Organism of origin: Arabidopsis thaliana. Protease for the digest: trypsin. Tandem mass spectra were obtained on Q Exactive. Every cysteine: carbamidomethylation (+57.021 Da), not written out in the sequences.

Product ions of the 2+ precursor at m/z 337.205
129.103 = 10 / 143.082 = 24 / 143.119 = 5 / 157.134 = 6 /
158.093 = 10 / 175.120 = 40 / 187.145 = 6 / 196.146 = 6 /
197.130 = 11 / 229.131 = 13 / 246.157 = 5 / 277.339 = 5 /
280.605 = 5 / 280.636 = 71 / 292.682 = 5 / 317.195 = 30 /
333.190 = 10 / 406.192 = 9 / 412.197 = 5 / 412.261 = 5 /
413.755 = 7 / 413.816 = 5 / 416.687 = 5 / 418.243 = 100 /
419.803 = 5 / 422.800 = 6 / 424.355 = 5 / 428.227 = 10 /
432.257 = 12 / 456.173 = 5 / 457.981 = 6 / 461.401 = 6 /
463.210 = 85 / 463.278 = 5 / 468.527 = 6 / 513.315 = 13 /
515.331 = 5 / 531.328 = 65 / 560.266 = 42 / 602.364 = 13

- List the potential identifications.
  AALTAAR
Est. probability: 0.99

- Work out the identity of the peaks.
  418.243: y4 | 531.328: y5 | 175.120: y1 | 317.195: y3 | 143.082: b2 | 602.364: y6 | 513.315: y5-H2O | 229.131: y2-NH3 | 158.093: y1-NH3 | 246.157: y2 | 292.682: y6-H2O^2

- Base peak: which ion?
  The ion observed at m/z 418.243 is y4. It represents the last 4 residues (TAAR), charge 1+.